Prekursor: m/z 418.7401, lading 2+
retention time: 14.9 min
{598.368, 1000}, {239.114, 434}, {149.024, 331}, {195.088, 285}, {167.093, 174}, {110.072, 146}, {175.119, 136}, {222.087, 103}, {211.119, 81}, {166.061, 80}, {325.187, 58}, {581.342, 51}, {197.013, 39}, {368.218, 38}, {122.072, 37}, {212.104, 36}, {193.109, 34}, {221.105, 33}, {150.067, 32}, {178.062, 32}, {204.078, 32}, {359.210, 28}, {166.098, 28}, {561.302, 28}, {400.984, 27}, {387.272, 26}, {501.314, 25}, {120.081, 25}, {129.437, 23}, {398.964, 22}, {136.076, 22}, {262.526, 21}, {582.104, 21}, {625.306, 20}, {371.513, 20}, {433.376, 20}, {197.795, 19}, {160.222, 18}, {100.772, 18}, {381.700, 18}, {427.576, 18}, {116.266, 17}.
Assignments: 598.37: y5, 239.11: b2, 110.07: Imm-H, 175.12: y1, 211.12: a2, 325.19: internal PNL, 581.34: y5-NH3, 368.22: y6++, 212.10: internal PN, 221.11: b2-H2O, 387.27: y3, 501.31: y4
Peptide: THPNLVR
Confidence: near certain
Other contenders: -
Modified residues: none
Monoisotopic mass: 835.4664 Da
Matched intensity: 56%
Cleavages seen: 5 of 6
Protein: Transcription termination/antitermination protein NusA (nusA, P9WIV3)
Position in protein: 184-190
Observed mass: 835.466 Da

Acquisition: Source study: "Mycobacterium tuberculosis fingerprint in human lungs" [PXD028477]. Organisms in this study: Homo sapiens and Mycobacterium tuberculosis H37Rv. Proteins were cut into peptides with trypsin. Instrument of acquisition: Q Exactive HF-X.